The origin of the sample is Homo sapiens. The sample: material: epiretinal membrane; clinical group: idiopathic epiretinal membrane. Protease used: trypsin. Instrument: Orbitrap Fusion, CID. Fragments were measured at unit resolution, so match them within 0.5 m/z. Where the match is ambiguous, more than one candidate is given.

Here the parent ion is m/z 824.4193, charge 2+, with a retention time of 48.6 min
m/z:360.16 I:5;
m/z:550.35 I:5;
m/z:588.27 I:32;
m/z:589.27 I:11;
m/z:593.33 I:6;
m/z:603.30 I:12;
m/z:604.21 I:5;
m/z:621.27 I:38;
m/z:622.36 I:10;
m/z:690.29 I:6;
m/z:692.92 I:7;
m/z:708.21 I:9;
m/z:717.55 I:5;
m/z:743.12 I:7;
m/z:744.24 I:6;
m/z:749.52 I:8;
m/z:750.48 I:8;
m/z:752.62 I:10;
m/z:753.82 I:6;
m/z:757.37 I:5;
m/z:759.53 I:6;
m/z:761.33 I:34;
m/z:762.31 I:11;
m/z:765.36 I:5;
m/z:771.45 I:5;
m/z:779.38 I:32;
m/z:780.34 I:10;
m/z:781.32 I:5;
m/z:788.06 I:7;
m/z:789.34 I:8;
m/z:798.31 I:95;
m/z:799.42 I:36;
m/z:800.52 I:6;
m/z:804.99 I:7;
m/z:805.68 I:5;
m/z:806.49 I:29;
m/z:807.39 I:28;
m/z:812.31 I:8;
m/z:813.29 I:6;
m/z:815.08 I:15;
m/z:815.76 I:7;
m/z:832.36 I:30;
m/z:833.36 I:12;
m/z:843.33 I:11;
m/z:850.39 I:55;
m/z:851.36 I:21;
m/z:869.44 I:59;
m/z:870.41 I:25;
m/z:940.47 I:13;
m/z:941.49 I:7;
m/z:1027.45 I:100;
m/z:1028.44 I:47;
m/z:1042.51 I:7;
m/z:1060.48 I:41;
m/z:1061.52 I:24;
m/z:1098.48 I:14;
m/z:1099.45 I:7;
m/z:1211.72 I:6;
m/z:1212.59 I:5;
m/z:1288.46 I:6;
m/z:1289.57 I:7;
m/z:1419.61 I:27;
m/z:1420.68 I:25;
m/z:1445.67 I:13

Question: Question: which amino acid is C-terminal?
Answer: Leucine or isoleucine [L/I].

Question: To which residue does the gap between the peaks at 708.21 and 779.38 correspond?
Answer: The spacing of 71.17 matches alanine (A), whose residue mass is 71.04.

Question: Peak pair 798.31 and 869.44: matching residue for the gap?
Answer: The match is alanine (A): gap 71.13, residue mass 71.04.

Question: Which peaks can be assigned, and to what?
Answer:
y3	360.16
y5	588.27
y7	798.31
y8	869.44
y9	940.47
y10	1027.45
y11	1098.48
y12	1211.72
b4	550.35
b5	621.27
b6	708.21
b7	779.38
b8	850.39
b10	1060.48
b13	1419.61
b5-H2O	603.30
b6-H2O	690.29
b7-H2O	761.33
b8-H2O	832.36
b10-H2O	1042.51
a5	593.33
y5 13C	589.27
b5 13C	622.36
b7-H2O 13C	762.31
b7 13C	780.34
y7 13C	799.42
b8-H2O 13C	833.36
b8 13C	851.36
y8 13C	870.41
y9 13C	941.49
y10 13C	1028.44
b10 13C	1061.52
y11 13C	1099.45
y12 13C	1212.59
b13 13C	1420.68

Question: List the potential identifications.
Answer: SYWLASAAPLPMMPL
Chance of being right: 99%

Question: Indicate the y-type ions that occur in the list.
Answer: y3, y5, y7, y8, y9, y10, y11 and y12.

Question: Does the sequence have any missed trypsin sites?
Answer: Missed sites: 0.

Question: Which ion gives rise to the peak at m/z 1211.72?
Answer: Ion: y12. m/z: 1211.72. Corresponds to the last 12 residues (LASAAPLPMMPL), charge 1+.

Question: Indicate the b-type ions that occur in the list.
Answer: b4, b5, b6, b7, b8, b10 and b13.